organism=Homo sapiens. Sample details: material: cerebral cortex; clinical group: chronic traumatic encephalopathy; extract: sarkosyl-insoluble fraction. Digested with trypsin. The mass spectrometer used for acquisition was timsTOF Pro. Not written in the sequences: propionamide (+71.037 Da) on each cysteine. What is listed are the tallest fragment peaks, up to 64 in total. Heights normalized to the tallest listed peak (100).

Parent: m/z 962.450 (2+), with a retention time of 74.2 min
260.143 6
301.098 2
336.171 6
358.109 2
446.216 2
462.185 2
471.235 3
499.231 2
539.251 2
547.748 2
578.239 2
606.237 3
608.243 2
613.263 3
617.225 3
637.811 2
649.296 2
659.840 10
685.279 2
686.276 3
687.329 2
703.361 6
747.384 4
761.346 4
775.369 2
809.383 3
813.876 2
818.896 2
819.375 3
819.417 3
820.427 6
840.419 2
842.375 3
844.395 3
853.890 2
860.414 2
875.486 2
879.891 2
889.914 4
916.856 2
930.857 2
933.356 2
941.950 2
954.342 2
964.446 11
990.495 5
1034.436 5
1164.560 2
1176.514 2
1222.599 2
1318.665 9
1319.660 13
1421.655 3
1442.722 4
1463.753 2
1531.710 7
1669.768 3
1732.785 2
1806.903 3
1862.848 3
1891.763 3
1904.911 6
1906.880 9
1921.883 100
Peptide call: TWCGSPPYAAPELFEGK
Confidence: 90%
Elemental formula: C89H126N20O26S
Backbone bonds with an ion: 6 of 16
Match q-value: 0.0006
Source protein: Serine/threonine-protein kinase SIK3 (SIK3, Q9Y2K2)
Annotated peaks:
260.143 6 a2
301.098 2 n/a
336.171 6 n/a
358.109 2 n/a
446.216 2 n/a
462.185 2 b3
471.235 3 n/a
499.231 2 n/a
539.251 2 n/a
547.748 2 n/a
578.239 2 a5
606.237 3 b5
608.243 2 n/a
613.263 3 n/a
617.225 3 n/a
637.811 2 n/a
649.296 2 n/a
659.840 10 y12++
685.279 2 b6-H2O
686.276 3 n/a
687.329 2 n/a
703.361 6 y13++
747.384 4 n/a
761.346 4 n/a
775.369 2 n/a
809.383 3 n/a
813.876 2 n/a
818.896 2 y15++
819.375 3 n/a
819.417 3 y7
820.427 6 n/a
840.419 2 n/a
842.375 3 n/a
844.395 3 n/a
853.890 2 n/a
860.414 2 n/a
875.486 2 n/a
879.891 2 n/a
889.914 4 n/a
916.856 2 n/a
930.857 2 n/a
933.356 2 n/a
941.950 2 n/a
954.342 2 n/a
964.446 11 n/a
990.495 5 n/a
1034.436 5 b9
1164.560 2 n/a
1176.514 2 n/a
1222.599 2 n/a
1318.665 9 y12
1319.660 13 y12 iso1
1421.655 3 n/a
1442.722 4 n/a
1463.753 2 n/a
1531.710 7 n/a
1669.768 3 n/a
1732.785 2 n/a
1806.903 3 n/a
1862.848 3 n/a
1891.763 3 n/a
1904.911 6 n/a
1906.880 9 n/a
1921.883 100 n/a